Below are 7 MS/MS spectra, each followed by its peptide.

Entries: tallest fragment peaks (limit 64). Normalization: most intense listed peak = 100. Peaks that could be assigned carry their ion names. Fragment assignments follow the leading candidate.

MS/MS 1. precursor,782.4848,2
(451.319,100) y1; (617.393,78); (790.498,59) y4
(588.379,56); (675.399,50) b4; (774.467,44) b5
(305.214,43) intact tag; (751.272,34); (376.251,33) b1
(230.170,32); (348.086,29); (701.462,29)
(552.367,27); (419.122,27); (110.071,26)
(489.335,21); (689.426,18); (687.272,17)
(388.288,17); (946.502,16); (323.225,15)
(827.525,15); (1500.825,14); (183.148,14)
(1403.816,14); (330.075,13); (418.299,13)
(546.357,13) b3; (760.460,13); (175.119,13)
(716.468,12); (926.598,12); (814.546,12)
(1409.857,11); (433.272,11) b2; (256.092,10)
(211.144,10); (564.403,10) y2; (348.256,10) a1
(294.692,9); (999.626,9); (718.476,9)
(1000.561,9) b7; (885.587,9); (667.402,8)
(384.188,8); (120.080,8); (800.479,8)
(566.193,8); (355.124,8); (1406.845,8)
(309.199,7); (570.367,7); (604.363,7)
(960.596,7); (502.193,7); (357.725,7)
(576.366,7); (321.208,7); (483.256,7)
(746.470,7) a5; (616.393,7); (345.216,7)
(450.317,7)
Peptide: [TMTpro]-AGIEVPEIK[TMTpro]
Estimated probability: 99%
Close rivals: nothing close
Modified residues: a TMTpro tag on the N-terminus and a TMTpro tag on K9
Elemental formula: C59[13C]14H124N12[15N]4O20
Mass error: +1.4 ppm
Bond coverage: 7 of 8
Source protein: Peptidyl-glycine alpha-amidating monooxygenase (Pam, P97467)

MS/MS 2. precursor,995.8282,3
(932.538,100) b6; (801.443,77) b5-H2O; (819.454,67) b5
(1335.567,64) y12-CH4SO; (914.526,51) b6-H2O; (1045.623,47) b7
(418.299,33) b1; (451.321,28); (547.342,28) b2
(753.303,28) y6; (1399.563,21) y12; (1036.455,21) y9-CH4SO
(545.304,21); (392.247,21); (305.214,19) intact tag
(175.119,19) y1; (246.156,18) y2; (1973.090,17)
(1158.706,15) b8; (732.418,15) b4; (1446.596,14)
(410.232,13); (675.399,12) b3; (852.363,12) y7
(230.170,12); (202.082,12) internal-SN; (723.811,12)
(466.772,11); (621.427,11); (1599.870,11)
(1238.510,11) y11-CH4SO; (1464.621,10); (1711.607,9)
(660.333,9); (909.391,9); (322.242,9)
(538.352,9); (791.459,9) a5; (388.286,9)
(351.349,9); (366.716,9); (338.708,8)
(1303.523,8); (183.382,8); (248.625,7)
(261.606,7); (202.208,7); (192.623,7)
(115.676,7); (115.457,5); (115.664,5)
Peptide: [+304.2071]-IEQGSLILSNVQPSDTM[+15.9949]VTQC[+45.9877]EAR
Estimated probability: 90%
Close rivals: nothing close

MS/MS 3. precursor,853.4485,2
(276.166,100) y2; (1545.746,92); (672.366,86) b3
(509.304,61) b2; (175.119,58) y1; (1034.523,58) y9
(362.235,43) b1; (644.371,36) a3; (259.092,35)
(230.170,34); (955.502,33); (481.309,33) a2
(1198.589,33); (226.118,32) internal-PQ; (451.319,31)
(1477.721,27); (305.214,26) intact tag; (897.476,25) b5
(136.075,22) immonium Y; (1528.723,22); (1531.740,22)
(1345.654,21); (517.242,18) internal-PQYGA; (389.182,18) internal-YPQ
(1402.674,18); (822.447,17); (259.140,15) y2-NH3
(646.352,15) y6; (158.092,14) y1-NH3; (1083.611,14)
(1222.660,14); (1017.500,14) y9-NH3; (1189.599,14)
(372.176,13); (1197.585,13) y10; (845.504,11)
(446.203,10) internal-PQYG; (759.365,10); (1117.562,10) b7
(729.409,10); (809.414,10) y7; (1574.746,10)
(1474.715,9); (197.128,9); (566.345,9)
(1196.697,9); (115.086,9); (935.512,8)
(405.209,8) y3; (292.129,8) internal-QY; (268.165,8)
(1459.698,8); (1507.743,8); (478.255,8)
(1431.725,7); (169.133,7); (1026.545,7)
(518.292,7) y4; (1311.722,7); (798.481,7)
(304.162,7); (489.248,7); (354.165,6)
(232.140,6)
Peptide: [TMTpro]-GFYPQYGALETR
Estimated probability: 99%
Close rivals: nothing close
Modified residues: a TMTpro tag on the N-terminus
Elemental formula: C73[13C]7H117N17[15N]2O22
Mass error: +1.7 ppm
Bond coverage: 10 of 11
Source protein: KN motif and ankyrin repeat domain-containing protein 2 (Kank2, Q8BX02)

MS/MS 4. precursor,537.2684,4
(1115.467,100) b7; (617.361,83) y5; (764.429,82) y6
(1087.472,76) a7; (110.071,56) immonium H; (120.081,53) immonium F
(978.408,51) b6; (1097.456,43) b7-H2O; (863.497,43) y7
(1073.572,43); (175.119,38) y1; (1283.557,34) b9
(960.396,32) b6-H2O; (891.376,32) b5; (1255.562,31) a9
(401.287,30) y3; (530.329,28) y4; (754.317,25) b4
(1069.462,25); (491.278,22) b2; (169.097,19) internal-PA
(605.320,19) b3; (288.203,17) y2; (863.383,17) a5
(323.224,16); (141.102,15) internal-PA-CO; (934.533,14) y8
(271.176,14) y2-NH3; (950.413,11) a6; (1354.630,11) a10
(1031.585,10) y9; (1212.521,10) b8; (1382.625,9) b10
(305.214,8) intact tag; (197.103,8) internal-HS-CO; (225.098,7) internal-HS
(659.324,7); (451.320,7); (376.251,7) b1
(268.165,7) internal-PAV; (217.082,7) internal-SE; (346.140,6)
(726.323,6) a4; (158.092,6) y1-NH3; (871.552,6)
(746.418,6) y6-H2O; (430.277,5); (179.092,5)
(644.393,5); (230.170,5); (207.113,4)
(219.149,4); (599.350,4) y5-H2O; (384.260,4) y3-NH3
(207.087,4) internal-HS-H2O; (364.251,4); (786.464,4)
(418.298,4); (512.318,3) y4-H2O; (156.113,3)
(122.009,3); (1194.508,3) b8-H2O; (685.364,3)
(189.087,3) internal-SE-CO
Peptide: [+304.2071]-ADNC[+45.9877]HSHPAVFSEILR
Estimated probability: 90%
Close rivals: nothing close
Source protein: Platelet endothelial cell adhesion molecule (Pecam1, Q08481)

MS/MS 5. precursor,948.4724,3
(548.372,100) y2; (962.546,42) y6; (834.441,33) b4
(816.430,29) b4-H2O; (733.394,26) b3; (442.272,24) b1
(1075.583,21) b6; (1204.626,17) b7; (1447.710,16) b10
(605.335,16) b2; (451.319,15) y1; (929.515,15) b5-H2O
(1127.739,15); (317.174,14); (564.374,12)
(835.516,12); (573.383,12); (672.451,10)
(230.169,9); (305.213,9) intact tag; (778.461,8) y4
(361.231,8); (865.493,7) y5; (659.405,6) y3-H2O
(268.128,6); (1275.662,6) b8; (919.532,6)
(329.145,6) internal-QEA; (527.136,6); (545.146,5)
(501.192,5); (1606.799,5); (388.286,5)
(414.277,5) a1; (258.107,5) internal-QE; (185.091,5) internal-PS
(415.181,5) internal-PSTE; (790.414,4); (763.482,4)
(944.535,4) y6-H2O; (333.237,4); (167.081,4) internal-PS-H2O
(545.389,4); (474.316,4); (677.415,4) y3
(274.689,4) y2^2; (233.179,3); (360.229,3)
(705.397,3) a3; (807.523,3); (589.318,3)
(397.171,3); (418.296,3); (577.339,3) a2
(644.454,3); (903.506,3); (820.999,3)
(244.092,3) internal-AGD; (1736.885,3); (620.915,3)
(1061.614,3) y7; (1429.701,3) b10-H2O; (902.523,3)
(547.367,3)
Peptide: [+304.2071]-HYQTIQEAGDWC[+45.9877]VPSTEPK[+304.2071]
Estimated probability: 90%
Close rivals: nothing close
Source protein: [Pyruvate dehydrogenase (acetyl-transferring)] kinase isozyme 2, mitochondrial (Pdk2, Q9JK42)

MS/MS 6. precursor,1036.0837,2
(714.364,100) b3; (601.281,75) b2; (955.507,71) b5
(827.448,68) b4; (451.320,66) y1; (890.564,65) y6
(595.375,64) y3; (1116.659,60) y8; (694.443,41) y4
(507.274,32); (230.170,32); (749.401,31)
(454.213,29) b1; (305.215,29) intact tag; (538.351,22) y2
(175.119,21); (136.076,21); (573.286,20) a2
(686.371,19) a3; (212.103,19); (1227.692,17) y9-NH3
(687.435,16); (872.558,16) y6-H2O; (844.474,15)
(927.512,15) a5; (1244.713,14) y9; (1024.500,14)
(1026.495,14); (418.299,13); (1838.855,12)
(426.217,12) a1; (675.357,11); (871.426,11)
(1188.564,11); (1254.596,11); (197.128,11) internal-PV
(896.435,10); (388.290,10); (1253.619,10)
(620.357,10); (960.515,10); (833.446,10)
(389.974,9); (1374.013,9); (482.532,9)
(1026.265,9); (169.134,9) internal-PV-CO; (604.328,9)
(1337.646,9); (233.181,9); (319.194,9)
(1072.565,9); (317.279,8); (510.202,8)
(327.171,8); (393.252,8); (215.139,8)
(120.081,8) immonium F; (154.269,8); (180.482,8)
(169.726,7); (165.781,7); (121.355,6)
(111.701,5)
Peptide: [+304.2071]-C[+45.9877]FLIQPEPVVGSK[+304.2071]
Estimated probability: 90%
Close rivals: nothing close

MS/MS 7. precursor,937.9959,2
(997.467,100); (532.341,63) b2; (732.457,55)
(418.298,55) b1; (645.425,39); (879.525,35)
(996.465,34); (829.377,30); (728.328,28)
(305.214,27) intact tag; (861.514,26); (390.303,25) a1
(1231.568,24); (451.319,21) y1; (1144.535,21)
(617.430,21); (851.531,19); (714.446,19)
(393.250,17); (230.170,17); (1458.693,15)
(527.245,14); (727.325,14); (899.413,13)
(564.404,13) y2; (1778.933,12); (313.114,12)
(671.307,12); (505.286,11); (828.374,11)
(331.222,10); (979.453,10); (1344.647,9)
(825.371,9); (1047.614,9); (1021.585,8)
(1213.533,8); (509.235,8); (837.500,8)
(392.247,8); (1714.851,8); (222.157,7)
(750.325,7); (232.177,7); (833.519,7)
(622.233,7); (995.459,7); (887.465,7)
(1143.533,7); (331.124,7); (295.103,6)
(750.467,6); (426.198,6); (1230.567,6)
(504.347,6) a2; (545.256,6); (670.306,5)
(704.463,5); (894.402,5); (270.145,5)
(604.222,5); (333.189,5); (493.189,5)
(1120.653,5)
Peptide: [+304.2071]-LNSEEC[+45.9877]ADVLK[+304.2071]
Estimated probability: 90%
Close rivals: nothing close
Source protein: WD repeat-containing protein 11 (Wdr11, Q8K1X1)

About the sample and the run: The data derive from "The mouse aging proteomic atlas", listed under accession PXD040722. In terms of species, the sample is from Mus musculus. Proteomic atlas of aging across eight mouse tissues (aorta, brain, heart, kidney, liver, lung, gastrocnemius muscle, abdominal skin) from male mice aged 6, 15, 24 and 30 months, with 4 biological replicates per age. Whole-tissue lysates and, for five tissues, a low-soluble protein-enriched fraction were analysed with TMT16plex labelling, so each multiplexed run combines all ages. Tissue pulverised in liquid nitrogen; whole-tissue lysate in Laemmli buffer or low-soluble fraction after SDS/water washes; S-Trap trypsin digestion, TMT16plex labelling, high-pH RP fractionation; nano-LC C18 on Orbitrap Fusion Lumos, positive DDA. Cleavage enzyme: trypsin. Spectra were acquired on Orbitrap Fusion Lumos.